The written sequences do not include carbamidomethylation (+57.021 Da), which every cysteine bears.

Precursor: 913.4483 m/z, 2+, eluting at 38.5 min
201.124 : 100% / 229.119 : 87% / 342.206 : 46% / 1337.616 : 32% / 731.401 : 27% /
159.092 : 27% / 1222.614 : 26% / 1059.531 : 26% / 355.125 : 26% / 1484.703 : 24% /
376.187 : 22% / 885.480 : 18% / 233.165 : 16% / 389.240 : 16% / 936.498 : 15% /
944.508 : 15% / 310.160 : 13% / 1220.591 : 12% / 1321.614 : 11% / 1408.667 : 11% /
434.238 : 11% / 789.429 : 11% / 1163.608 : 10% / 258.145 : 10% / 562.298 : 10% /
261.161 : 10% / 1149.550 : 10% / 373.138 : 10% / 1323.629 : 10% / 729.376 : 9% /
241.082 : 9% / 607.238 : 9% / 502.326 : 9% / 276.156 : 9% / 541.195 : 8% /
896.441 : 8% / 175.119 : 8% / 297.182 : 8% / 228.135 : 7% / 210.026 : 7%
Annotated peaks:
| m/z | ion |
|---|---|
| 201.124 | a2 |
| 229.119 | b2 |
| 233.165 | internal LF-CO |
| 258.145 | y2-H2O |
| 261.161 | internal LF |
| 276.156 | y2 |
| 342.206 | b3 |
| 376.187 | internal LFD |
| 389.240 | y3 |
| 502.326 | y4 |
| 541.195 | internal FDYD |
| 731.401 | y6 |
| 944.508 | y8 |
| 1059.531 | y9 |
| 1222.614 | y10 |
| 1337.616 | y11 |
| 1484.703 | y12 |
Peptide call: DILFDYDNVNDIIEK
Reliability: near certain
Lower-ranked matches: n/a
Mods: none | Molecular formula: C82H124N18O29 | Precursor mass error: +2.1 ppm | Bond coverage: 10 of 14 | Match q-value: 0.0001
Likely also present: EENMCNLFNIQTWK (2+, m/z 913.92): b3 373.138, y3 434.238, y4 562.298, y6 789.429, y7 936.498

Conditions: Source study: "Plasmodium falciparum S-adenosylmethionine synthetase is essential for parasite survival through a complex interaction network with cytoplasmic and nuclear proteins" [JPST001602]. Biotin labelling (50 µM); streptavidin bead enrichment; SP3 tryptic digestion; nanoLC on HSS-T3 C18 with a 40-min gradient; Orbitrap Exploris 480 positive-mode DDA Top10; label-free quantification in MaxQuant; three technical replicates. Conditions of this sample: organism: Plasmodium falciparum; strain: NF54; extract: streptavidin pull-down of biotinylated proteins; method: nanoLC-MS/MS Orbitrap Exploris 480 DDA positive mode. The digesting enzyme was trypsin. Fragmentation method: HCD.